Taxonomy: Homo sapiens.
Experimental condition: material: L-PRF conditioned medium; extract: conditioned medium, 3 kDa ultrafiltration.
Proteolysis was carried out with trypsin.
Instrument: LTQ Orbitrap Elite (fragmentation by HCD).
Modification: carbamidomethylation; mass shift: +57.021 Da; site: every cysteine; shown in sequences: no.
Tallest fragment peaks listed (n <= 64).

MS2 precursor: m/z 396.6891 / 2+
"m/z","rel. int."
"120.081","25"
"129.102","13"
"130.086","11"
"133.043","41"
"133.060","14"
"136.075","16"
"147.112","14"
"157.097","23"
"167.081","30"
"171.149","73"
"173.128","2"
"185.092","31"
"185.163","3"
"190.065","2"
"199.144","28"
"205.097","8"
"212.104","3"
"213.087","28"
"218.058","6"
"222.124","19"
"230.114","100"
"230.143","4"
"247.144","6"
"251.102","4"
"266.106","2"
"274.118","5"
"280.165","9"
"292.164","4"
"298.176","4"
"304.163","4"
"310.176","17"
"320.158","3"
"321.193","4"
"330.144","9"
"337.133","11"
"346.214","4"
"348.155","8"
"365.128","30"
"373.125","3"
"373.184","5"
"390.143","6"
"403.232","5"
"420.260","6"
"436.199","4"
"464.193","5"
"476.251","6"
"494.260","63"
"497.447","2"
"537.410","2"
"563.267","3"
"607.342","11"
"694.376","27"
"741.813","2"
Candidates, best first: {"VVFGCPN": 0.95}
Calculated monoisotopic mass: 791.3636 Da
Matched intensity: 48%
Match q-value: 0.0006
Precursor neutral mass: 791.364 Da
Termini: one end was not made by the enzyme
Explained peaks: 120.08: imm F | 133.04: imm C(cam) | 133.06: y1 | 171.15: a2 | 199.14: b2 | 212.10: y2-H2O | 213.09: y2-NH3 | 230.11: y2 | 304.16: VFG internal | 346.21: b3 | 365.13: FGC internal | 373.13: y3-NH3 | 390.14: y3 | 403.23: b4 | 464.19: VFGC internal | 563.27: b5